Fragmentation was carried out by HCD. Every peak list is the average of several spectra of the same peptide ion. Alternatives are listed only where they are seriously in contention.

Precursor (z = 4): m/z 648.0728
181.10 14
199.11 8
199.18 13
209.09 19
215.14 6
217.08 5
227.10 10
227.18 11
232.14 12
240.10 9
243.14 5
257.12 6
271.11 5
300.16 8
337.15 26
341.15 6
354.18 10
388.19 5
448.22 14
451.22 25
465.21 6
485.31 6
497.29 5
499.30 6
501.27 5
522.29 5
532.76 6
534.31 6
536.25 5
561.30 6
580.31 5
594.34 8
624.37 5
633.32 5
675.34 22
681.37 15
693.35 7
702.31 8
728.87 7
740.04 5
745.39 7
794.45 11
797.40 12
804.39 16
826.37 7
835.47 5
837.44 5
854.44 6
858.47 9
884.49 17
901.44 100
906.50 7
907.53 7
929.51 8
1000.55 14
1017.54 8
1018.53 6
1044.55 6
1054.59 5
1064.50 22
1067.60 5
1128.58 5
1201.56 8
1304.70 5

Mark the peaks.
- y3(2+), 181.10
- a2, 199.11
- int LL-28, 199.18
- b2-18, 209.09
- int EL-28, 215.14
- int SE, 217.08
- b2, 227.10
- int LL, 227.18
- y2, 232.14
- int EL, 243.14
- int QQ, 257.12
- b3-18, 337.15
- int PEN, 341.15
- int PQQ, 354.18
- y4, 448.22
- y8(2+), 451.22
- b4-18, 465.21
- y9(2+), 532.76
- b5-18, 536.25
- y5, 561.30
- y6, 675.34
- y12(2+), 693.35
- y13(2+), 728.87
- y14(2+), 797.40
- y7, 804.39
- y8, 901.44
- y9, 1064.50
- y10, 1201.56

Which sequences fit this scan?
EPQQASELLHAALHYPENLSEGR (confidence 99%)

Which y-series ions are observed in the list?
y2, y3, y4, y5, y6, y7, y8, y9, y10, y12, y13 and y14.

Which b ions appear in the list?
b2.

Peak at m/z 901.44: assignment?
The peak at m/z 901.44 comes from y8, that is, the last 8 residues (PENLSEGR), charge 1+.

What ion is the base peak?
The ion at m/z 901.44 is y8, corresponding to the last 8 residues (PENLSEGR), charge 1+.